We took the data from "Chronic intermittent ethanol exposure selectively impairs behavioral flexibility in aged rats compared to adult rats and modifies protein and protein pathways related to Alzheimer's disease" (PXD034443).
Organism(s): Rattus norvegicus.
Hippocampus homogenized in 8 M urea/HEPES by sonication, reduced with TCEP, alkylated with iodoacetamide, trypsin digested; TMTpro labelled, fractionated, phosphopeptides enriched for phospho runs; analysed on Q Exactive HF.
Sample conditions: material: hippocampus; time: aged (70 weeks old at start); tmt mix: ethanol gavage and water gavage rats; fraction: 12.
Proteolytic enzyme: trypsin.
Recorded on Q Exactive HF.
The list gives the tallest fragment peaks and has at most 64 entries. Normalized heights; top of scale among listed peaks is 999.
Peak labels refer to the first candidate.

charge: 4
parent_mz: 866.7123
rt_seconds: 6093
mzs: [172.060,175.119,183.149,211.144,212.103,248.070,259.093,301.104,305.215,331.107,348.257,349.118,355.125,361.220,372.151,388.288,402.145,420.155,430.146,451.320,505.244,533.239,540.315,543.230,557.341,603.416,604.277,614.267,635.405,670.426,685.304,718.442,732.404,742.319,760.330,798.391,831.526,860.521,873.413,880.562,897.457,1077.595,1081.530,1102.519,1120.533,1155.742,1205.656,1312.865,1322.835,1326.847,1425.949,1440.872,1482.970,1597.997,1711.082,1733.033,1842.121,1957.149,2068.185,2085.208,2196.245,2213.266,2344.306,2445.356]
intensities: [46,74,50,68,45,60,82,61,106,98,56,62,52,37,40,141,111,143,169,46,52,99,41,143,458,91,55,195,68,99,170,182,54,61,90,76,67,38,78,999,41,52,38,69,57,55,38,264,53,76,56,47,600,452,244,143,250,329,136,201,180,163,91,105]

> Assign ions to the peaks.
  175.119 y1+
  183.149 internal-PL-CO
  211.144 internal-PL
  248.070 b2+
  305.215 cleaved tag
  331.107 b3-H2O+
  349.118 b3+
  361.220 y3+
  372.151 internal-QQD
  402.145 b4-H2O+
  420.155 b4+
  505.244 a5+
  533.239 b5+
  540.315 y5-NH3+
  557.341 y5+
  603.416 internal-GLK[+304.2071]
  604.277 b6+
  670.426 y6+
  718.442 internal-DGLK[+304.2071]
  760.330 b8-H2O+
  873.413 b9-H2O+
  880.562 y8+
  1102.519 b11-H2O+
  1120.533 b11+
  1312.865 y9+
  1425.949 y10+
  1482.970 y11+
  1597.997 y12+
  1711.082 y13+
  1842.121 y14+
  1957.149 y15+
  2068.185 y16-NH3+
  2085.208 y16+
  2196.245 y17-NH3+
  2213.266 y17+
  2344.306 y18+
  2445.356 y19+

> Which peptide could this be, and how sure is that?
  C[+57.0215]STAIASSLQTMQQDMIDGLK[+304.2071]PLLPVSVR: high

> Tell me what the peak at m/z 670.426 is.
m/z 670.426 is labelled y6+, which refers to the last 6 residues (LPVSVR), charge 1+.

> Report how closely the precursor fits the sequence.
The expected m/z is 866.7125, making the error -0.2 ppm.

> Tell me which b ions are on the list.
b2, b3, b4, b5, b6 and b11.

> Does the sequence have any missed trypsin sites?
Count: 0.